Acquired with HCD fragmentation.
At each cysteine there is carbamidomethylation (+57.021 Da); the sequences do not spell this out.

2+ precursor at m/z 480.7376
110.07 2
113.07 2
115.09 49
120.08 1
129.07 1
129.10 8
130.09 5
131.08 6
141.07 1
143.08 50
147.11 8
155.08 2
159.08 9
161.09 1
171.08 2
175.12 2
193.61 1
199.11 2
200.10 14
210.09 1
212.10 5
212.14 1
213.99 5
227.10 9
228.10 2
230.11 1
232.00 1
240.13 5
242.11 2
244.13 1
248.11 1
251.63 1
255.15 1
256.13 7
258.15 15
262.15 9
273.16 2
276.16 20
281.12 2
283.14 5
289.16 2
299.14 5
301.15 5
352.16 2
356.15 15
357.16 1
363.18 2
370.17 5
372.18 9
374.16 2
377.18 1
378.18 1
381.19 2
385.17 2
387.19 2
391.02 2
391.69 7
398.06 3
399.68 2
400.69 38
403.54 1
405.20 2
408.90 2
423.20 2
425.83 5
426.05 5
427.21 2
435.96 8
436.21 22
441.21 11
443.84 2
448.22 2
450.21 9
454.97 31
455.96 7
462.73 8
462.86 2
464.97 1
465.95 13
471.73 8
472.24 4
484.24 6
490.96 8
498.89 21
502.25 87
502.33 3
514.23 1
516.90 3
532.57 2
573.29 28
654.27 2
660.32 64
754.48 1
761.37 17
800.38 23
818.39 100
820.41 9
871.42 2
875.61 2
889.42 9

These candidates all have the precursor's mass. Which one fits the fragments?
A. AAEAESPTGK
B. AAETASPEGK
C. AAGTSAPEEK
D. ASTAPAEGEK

AAGTSAPEEK, option C.

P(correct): 99%
Matched peaks: {"115.09": "a2", "129.07": "int(AG)", "129.10": "y1-H2O", "130.09": "y1-NH3", "131.08": "int(GT-CO)", "141.07": "int(GT-H2O)", "143.08": "b2", "147.11": "y1", "159.08": "int(GT)", "199.11": "int(PE-CO)", "200.10": "b3", "212.10": "int(AGT-H2O)", "227.10": "int(PE)", "230.11": "int(AGT)", "256.13": "int(SAP)", "258.15": "y2-H2O", "273.16": "a4", "276.16": "y2", "283.14": "b4-H2O", "301.15": "b4", "356.15": "int(PEE)", "370.17": "b5-H2O", "372.18": "y7-H2O 2+", "381.19": "y7 2+", "385.17": "int(SAPE)", "387.19": "y3-H2O", "400.69": "y8-H2O 2+", "405.20": "y3", "436.21": "y9-H2O 2+", "441.21": "b6-H2O", "471.73": "precursor-H2O 2+", "484.24": "y4-H2O", "502.25": "y4", "573.29": "y5", "660.32": "y6", "761.37": "y7", "800.38": "y8-H2O", "818.39": "y8", "871.42": "y9-H2O", "889.42": "y9"}